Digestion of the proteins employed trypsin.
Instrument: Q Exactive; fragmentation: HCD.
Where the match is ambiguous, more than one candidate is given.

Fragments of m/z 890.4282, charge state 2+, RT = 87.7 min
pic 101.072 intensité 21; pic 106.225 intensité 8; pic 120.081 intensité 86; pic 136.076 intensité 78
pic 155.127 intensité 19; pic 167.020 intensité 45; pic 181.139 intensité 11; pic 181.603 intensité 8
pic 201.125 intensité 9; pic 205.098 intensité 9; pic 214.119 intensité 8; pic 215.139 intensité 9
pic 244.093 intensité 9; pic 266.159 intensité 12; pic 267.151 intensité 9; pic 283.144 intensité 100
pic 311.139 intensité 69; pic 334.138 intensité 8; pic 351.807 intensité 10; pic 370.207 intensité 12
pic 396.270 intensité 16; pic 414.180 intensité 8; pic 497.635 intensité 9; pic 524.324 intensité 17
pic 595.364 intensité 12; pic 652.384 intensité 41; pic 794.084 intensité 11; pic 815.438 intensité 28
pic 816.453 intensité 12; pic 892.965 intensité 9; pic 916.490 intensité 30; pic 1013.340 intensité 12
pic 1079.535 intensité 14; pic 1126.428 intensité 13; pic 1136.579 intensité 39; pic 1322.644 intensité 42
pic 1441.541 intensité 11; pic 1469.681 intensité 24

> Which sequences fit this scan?
YFFGEGYTYGAQLQK[+8.0142]
Posterior probability: 0.99

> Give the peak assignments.
155.127	y1
396.270	y3
524.324	y4
595.364	y5
652.384	y6
815.438	y7
916.490	y8
1136.579	y10
1322.644	y12
311.139	b2
266.159	y2-NH3
283.144	a2
205.098	internal-FG
244.093	internal-GEG
334.138	internal-FGE
370.207	internal-QLQ
101.072	imm Q
120.081	imm F
136.076	imm Y